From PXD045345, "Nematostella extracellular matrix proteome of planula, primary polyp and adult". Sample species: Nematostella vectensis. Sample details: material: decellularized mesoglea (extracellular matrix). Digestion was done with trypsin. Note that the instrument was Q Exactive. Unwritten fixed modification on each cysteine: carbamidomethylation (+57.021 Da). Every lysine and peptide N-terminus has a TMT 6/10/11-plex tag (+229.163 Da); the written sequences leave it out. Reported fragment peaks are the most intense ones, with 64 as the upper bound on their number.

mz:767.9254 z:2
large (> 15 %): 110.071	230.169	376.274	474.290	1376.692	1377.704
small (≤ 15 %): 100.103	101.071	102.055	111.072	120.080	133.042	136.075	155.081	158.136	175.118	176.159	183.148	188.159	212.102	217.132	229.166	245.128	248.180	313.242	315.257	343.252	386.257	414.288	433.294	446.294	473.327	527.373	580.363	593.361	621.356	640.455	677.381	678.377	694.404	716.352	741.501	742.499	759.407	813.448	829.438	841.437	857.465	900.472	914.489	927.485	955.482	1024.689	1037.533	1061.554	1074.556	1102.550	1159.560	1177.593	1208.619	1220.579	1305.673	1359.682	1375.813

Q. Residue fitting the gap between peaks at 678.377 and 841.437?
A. The gap is 163.060, which matches tyrosine (Y), residue mass 163.063.

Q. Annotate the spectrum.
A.
120.08  imm. F
136.08  imm. Y
230.17  cleaved tag
376.27  y1
433.29  y2
446.29  a2
474.29  b2
580.36  y3
593.36  a3
621.36  b3
677.38  y4-NH3
678.38  b4
694.40  y4
759.41  parent-NH3²⁺
813.45  a5
841.44  b5
857.47  y5
914.49  y6
927.49  a6
955.48  b6
1061.55  y7
1074.56  a7
1102.55  b7
1159.56  b8
1208.62  y8

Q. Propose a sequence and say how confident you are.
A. PFFGYNFGK - 99%